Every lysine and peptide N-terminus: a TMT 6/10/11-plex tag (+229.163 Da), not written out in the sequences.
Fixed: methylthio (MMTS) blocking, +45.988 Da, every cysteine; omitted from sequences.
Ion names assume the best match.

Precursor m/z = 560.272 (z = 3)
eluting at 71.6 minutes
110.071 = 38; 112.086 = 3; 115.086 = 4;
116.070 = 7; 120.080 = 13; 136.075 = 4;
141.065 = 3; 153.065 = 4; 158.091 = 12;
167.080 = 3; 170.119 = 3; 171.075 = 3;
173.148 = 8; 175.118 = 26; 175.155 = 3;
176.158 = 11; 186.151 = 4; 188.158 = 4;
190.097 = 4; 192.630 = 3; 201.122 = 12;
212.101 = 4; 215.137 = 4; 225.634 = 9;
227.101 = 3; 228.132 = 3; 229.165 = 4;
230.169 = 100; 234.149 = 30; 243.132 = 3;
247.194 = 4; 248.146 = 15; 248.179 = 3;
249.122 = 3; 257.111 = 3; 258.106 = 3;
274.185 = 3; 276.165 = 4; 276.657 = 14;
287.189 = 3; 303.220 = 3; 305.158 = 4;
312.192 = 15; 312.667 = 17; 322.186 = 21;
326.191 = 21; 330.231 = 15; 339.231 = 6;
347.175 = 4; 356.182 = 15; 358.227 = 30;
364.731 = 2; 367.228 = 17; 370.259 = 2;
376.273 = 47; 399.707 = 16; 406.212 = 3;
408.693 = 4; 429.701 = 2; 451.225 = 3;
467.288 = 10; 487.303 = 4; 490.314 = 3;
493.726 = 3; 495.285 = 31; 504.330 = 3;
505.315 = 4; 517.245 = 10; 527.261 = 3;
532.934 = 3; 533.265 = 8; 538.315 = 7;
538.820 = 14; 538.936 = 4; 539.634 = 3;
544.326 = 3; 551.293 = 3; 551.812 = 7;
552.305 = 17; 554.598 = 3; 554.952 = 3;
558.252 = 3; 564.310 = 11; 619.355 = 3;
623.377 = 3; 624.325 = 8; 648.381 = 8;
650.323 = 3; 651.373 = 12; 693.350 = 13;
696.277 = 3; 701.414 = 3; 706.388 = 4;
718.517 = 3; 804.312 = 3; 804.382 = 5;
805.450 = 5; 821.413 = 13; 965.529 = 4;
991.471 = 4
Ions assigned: 230.169 whole tag, 110.071 Imm-H, 495.285 b2, 358.227 b1, 175.118 y1, 322.186 y2, 312.667 b3(2+), 248.146 b2(2+), 330.231 a1, 356.182 b4(2+), 120.080 Imm-F, 821.413 y6, 693.350 y5, 158.091 y1-NH3, 564.310 y4, 467.288 a2, 624.325 b3, 804.382 y6-NH3, 347.175 y5(2+), 538.936 precursor-CH4SO(3+), 305.158 y2-NH3, 451.225 y3, 493.726 b6(2+), 112.086 Imm-R-NH3, 558.252 b7(2+), 554.598 precursor-NH3(3+), 429.701 b5(2+)
Best hit: QHESM[+15.9949]QELEFR, confident, 99%
Modifications: oxidation on M5
Elemental formula: C68[13C]4H112N19[15N]O24S
Order not fixed by the main ion series: none

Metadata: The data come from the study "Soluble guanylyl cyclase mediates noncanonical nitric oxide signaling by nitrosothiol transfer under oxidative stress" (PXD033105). Organisms in this study: Mus musculus and Rattus norvegicus. The proteins underwent trypsin digestion. The instrument in this experiment was Q Exactive HF.